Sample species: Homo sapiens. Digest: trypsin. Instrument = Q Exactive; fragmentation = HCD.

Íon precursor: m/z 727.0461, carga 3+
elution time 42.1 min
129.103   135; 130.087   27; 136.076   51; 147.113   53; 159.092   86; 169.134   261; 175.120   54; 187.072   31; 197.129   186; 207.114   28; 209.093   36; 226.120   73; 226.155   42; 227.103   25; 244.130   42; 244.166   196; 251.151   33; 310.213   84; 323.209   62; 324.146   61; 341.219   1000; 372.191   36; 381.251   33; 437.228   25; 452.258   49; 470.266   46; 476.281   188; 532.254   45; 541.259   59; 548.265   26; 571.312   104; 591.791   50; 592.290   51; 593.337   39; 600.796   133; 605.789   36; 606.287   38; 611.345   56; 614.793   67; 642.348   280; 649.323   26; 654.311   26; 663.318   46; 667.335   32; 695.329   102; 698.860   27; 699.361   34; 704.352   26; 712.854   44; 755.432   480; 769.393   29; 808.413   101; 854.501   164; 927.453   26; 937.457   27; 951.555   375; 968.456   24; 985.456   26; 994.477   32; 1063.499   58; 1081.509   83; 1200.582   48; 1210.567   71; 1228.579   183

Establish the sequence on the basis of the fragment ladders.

The precursor's neutral mass is 2178.116 Da, given m/z 727.0461 and charge 3+.

We read the y series from the C-terminus, starting from water plus a proton (19.018):
y1 147.113: +128.095 = K
y2 244.166: +97.053 = P
y3 341.219: +97.053 = P
y4 470.266: +129.047 = E
y5 571.312: +101.046 = T
y6 642.348: +71.036 = A
y7 755.432: +113.084 = L/I
y8 854.501: +99.069 = V
y9 951.555: +97.054 = P
Last y -> MH+ (whole peptide): 1227.57 = a gap of unknown composition

b series read N-terminus first; origin at a proton (1.007):
b2 244.130: +243.123 = a gap that could be D + K, or R + S
b3 372.191: +128.061 = Q
b5 695.329: +323.138 = a gap that could be H + W
b6 808.413: +113.084 = L/I
b7 937.457: +129.044 = E
b8 994.477: +57.020 = G
b9 1081.509: +87.032 = S
b10 1228.579: +147.070 = F

Combined: <gap 243.123>Q<gap 323.138>LEGSFPVLATEPPK. These steps give only the mass of each gap. Leu and Ile weigh the same, so both are written L.

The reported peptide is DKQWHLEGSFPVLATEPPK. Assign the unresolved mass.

243.123 = DK (calculated 243.122)
323.138 = WH (calculated 323.138)
Peptide mass: 2178.111 Da (calculated).

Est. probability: 0.99
Annotation: 341.219 [y_3] | 755.432 [y_7] | 951.555 [y_9] | 642.348 [y_6] | 169.134 [internal PV-CO] | 244.166 [y_2] | 476.281 [y_9 2+] | 197.129 [internal PV] | 1228.579 [b_10] | 854.501 [y_8] | 129.103 [y_1-H2O] | 571.312 [y_5] | 695.329 [b_5] | 808.413 [b_6] | 159.092 [immonium W] | 310.213 [internal PVL] | 1081.509 [b_9] | 226.120 [b_2-H2O] | 1210.567 [b_10-H2O] | 614.793 [b_10 2+] | 323.209 [y_3-H2O] | 324.146 [internal WH] | 541.259 [b_9 2+] | 1063.499 [b_9-H2O] | 611.345 [internal PVLATE] | 147.113 [y_1] | 1200.582 [a_10] | 470.266 [y_4] | 663.318 [b_11 2+] | 532.254 [b_9-H2O 2+] | 712.854 [b_12 2+] | 244.130 [b_2] | 226.155 [y_2-H2O] | 593.337 [y_11 2+] | 606.287 [b_10-H2O 2+ isotope] | 605.789 [b_10-H2O 2+] | 372.191 [b_3] | 251.151 [internal HL] | 381.251 [internal PVLA] | 994.477 [b_8] | 667.335 [a_5] | 187.072 [internal EG] | 769.393 [b_13 2+] | 130.087 [y_1-NH3] | 937.457 [b_7] | 654.311 [b_11-H2O 2+] | 437.228 [internal WHL] | 227.103 [b_2-NH3]